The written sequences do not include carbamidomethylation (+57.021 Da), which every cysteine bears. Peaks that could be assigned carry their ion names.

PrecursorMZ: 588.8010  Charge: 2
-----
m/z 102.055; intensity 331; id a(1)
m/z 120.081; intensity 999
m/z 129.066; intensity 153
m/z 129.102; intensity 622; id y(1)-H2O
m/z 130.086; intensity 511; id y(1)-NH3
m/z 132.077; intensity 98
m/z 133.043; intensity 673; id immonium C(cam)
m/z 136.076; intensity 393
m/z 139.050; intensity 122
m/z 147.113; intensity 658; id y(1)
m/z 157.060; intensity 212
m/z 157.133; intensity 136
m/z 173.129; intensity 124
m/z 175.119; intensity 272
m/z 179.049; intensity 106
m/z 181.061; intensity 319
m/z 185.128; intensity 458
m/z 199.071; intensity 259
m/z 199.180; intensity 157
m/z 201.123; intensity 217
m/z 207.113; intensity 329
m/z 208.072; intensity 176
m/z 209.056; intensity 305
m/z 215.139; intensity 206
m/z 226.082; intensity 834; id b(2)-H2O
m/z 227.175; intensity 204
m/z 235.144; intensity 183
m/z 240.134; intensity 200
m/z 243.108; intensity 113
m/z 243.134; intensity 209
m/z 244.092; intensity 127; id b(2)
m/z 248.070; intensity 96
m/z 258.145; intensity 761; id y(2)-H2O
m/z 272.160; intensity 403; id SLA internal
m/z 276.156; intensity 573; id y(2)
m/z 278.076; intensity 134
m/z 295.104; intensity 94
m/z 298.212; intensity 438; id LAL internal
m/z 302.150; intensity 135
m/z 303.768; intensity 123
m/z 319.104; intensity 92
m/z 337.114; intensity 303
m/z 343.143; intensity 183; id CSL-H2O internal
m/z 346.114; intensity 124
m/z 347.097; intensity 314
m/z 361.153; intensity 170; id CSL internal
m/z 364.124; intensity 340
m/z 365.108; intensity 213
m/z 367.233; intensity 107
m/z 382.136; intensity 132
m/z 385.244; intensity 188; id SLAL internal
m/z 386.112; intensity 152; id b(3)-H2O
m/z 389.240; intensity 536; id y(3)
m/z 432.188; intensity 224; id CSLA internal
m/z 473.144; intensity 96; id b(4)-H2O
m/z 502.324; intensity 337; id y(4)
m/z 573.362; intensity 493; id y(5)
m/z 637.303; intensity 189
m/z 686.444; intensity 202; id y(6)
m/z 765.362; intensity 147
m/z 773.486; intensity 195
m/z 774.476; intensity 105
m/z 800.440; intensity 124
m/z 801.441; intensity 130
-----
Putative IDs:
  ENCSLALLEK: 0.99
Modifications: only the fixed ones
Calculated monoisotopic mass: 1175.5856 Da
Error: +1.5 ppm
Matched intensity: 48%
Observed mass: 1175.587 Da

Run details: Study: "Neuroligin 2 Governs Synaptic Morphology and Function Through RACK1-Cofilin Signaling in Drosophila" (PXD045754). The analysed material came from Drosophila melanogaster. Sample conditions: extract: affinity pull-down. Proteolysis was carried out with trypsin. Fragmentation: HCD; instrument: Q Exactive.